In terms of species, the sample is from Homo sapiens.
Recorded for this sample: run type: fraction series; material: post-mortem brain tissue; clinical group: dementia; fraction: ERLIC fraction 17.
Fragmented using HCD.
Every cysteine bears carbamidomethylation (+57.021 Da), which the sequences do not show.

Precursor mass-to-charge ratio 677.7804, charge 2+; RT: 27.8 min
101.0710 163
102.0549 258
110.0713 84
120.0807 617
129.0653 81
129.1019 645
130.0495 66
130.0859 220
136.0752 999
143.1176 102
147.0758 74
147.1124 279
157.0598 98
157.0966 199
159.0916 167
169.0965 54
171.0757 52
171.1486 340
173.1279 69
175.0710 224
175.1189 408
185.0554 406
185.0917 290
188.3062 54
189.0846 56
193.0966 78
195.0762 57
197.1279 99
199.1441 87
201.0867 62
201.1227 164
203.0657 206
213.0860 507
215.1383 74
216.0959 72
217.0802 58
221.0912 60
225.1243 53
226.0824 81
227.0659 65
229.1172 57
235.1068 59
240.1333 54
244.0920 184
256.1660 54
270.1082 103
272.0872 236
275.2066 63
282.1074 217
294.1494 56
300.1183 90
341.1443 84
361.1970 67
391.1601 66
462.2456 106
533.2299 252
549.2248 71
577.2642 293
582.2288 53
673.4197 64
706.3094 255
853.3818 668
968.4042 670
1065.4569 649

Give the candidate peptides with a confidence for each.
DSSPDFEDTWR [0.99]

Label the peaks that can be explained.
102.0549 is Imm-E, 120.0807 is Imm-F, 157.0966 is internal SP-CO, 159.0916 is Imm-W, 175.0710 is a2, 175.1189 is y1, 185.0554 is b2-H2O, 185.0917 is internal SP, 189.0846 is internal DT-CO, 203.0657 is b2, 213.0860 is internal PD, 217.0802 is internal DT, 272.0872 is b3-H2O, 282.1074 is internal SPD-H2O, 300.1183 is internal SPD, 361.1970 is y2, 462.2456 is y3, 533.2299 is y8 2+, 577.2642 is y4, 706.3094 is y5, 853.3818 is y6, 968.4042 is y7, 1065.4569 is y8

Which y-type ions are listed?
y1, y2, y3, y4, y5, y6, y7 and y8.

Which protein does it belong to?
Ubiquinone biosynthesis protein COQ9, mitochondrial (COQ9, O75208), residues 261 to 271.

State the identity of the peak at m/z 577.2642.
m/z 577.2642 = y4; the last 4 residues (DTWR), charge 1+.